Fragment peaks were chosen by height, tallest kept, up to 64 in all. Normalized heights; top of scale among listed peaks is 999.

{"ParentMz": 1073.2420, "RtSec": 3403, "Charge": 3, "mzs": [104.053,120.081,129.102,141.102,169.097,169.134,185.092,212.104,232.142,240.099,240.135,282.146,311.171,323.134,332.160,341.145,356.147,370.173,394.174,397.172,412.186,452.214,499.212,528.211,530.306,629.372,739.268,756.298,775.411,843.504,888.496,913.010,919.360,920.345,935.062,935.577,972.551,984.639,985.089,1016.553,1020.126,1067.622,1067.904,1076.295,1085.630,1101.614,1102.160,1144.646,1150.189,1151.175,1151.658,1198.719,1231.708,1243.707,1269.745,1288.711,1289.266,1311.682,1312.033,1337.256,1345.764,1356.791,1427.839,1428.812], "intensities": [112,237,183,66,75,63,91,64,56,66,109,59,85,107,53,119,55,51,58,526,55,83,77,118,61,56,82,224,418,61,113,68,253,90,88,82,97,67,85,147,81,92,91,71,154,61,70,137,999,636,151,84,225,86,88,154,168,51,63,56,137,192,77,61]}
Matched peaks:
104.053: immonium M
120.081: immonium F
232.142: y(2)+
282.146: b(3)+
311.171: y(5)++
332.160: internal PYA
397.172: b(4)+
528.211: b(5)+
739.268: b(7)-NH3+
756.298: b(7)+
775.411: y(7)+
888.496: y(8)+
919.360: b(8)+
935.062: y(17)++
1016.553: y(9)+
1020.126: y(19)++
1144.646: y(10)+
1150.189: y(21)++
1231.708: y(22)++
1243.707: y(11)+
1337.256: y(24)-NH3++
1345.764: y(24)++
1356.791: y(12)+
1427.839: y(13)+
Potential peptides:
#1 (-17.03)-QAVDMNNYPYAVSLLKALVKQLPGFLEGR | 0.99
Modified residues: cyclisation to pyroglutamate on the N-terminus | Monoisotopic mass: 3216.7005 Da | Explained intensity: 53% | Cleavages seen: 16 of 28 | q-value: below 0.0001 | Protein's organism: Akkermansia muciniphila

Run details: Material from Akkermansia muciniphila ATCC BAA-835 was analysed. Sample details: strain: MucT (ATCC BAA-835); material: cells; medium: basal medium; treatment: vehicle control; time: 21 h. Cleaved with trypsin. Run on Orbitrap Exploris 480, fragmented with HCD.